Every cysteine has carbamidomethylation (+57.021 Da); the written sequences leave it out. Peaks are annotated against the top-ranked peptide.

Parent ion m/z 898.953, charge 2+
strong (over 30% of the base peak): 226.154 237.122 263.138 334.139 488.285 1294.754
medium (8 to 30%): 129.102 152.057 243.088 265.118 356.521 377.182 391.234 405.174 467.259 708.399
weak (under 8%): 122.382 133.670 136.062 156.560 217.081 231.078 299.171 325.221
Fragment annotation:
* 263.138 = y_2
* 391.234 = y_3
* 488.285 = y_4
* 1294.754 = y_12
* 265.118 = b_2
* 334.139 = b_3-H3PO4
* 405.174 = b_4-H3PO4
* 237.122 = a_2
* 226.154 = internal PK
* 299.171 = internal AIN
* 325.221 = internal VPK
* 467.259 = internal PAINA
Suggested sequence: TYS[+79.9663]APAINAIQVPKPF, strong
PTMs: phosphorylation on S3
Explained intensity: 74%
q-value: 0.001
Source protein: Isoform 1b of Oxysterol-binding protein-related protein 3 (OSBPL3, Q9H4L5-2)
Protein positions: 249-264
Neutral mass: 1795.891 Da
Order taken from the database: T1-Y2, S3-A4, P5-V12, P15-F16

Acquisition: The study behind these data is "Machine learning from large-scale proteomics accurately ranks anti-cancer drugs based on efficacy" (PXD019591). Biological source: Homo sapiens. The sample: material: cancer cell line. Digested with trypsin. The mass spectrometer used for acquisition was Q Exactive Plus.